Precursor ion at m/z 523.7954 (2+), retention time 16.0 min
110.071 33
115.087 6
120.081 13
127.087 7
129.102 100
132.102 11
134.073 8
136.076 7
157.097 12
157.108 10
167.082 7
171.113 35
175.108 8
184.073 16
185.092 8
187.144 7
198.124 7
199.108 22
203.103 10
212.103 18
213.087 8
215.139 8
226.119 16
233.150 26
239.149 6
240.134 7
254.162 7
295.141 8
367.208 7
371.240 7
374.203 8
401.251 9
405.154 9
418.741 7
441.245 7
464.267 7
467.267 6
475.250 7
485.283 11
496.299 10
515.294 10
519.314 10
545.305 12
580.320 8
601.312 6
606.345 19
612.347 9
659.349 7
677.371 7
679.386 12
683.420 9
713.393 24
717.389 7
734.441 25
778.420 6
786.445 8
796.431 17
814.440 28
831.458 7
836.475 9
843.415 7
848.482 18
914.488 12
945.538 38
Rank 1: TPNKSGKTTL (99%)
Chemical formula: C44H79N13O16; Calculated monoisotopic mass: 1045.5768 Da; Explained intensity: 41%; Bonds covered: 8 of 9; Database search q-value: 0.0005; Protein match: Nuclear pore complex protein Nup153 (NUP153, P49790); Residues: 699-708; Protein's organism: Homo sapiens; Neutral mass: 1045.576 Da
Peak identities:
110.071 33 n/a
115.087 6 n/a
120.081 13 n/a
127.087 7 n/a
129.102 100 n/a
132.102 11 y1
134.073 8 n/a
136.076 7 n/a
157.097 12 n/a
157.108 10 n/a
167.082 7 n/a
171.113 35 a2
175.108 8 n/a
184.073 16 n/a
185.092 8 n/a
187.144 7 n/a
198.124 7 n/a
199.108 22 b2
203.103 10 n/a
212.103 18 n/a
213.087 8 n/a
215.139 8 y2-18
226.119 16 n/a
233.150 26 y2
239.149 6 n/a
240.134 7 n/a
254.162 7 n/a
295.141 8 b3-18
367.208 7 n/a
371.240 7 n/a
374.203 8 int(SGKT)
401.251 9 int(KSGK)
405.154 9 n/a
418.741 7 n/a
441.245 7 b4
464.267 7 y9-18^2
467.267 6 n/a
475.250 7 n/a
485.283 11 n/a
496.299 10 n/a
515.294 10 n/a
519.314 10 y5
545.305 12 n/a
580.320 8 n/a
601.312 6 n/a
606.345 19 y6
612.347 9 int(PNKSGK)
659.349 7 n/a
677.371 7 n/a
679.386 12 n/a
683.420 9 n/a
713.393 24 b7
717.389 7 n/a
734.441 25 y7
778.420 6 n/a
786.445 8 a8
796.431 17 b8-18
814.440 28 b8
831.458 7 y8-17
836.475 9 n/a
843.415 7 n/a
848.482 18 y8
914.488 12 n/a
945.538 38 y9

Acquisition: This sample is of Homo sapiens origin. Sample conditions: material: lung tumor tissue; clinical group: non-small cell lung carcinoma; extract: MHC class I immunoprecipitation (W6/32), eluted peptides. The experiment did not involve protease digestion of the sample. Run on orbitrap.